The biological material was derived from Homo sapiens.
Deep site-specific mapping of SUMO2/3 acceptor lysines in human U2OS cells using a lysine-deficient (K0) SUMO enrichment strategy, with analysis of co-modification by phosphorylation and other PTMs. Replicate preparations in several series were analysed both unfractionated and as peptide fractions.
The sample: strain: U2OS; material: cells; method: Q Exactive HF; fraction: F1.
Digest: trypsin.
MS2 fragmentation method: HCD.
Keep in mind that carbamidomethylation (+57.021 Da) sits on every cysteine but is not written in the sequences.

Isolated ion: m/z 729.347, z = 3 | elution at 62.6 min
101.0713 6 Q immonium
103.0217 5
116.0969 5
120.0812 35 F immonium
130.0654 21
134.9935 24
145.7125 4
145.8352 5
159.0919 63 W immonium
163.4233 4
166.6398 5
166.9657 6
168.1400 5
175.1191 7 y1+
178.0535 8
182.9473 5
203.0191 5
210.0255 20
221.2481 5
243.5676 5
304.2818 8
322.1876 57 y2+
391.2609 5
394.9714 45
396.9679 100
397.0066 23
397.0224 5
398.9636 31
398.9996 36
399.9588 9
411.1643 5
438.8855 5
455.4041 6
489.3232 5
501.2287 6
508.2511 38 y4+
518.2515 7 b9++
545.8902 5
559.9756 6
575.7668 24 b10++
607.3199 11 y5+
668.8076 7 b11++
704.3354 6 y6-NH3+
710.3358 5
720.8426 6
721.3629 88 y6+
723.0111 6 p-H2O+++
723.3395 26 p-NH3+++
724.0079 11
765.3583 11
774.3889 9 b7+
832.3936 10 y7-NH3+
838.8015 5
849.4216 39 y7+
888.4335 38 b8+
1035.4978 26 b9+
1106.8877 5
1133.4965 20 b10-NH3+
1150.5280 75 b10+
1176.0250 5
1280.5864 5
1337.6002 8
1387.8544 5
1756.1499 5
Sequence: IGFRNDANFDWQNVADFR as its M+1 isotope
Match probability: 90%
Chemical formula: C98H137N29O29
Monoisotopic mass: 2184.0137 Da
Protein's organism: Homo sapiens
Measured neutral mass: 2185.019 Da (M+1 peak)
Stretches of unproven order: I1-A7, A15-D16